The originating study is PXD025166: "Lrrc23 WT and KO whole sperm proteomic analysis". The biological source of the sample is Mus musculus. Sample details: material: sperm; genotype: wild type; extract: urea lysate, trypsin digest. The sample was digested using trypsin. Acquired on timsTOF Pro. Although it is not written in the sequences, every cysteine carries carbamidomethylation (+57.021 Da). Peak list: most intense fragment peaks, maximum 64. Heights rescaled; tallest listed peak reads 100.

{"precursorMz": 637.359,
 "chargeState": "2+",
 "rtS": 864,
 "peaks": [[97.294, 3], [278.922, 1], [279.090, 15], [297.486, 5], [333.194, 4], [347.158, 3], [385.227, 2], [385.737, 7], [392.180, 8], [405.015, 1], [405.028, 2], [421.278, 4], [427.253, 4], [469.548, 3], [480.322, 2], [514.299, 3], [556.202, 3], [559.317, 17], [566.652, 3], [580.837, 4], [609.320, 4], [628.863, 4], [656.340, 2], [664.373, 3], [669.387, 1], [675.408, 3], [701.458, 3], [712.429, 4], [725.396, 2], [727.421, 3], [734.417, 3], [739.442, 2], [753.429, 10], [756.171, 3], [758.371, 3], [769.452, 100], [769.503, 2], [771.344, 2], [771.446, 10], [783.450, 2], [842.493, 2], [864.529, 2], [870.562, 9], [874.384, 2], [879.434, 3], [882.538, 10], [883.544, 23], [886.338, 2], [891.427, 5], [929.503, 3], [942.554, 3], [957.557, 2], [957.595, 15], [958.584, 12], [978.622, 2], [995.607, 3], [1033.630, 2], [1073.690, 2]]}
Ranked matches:
  YDILPLSPLSR | 0.90
Theoretical neutral mass: 1272.7078 Da
Matched intensity: 39%
Bonds covered: 4 of 10
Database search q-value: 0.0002
Precursor neutral mass: 1272.703 Da
Stretches of unproven order: Y1-D2, P5-L6, S7-R11
Matched peaks:
385.227 y7++
392.180 b3
559.317 y5
769.452 y7
864.529 y8-H2O
882.538 y8
995.607 y9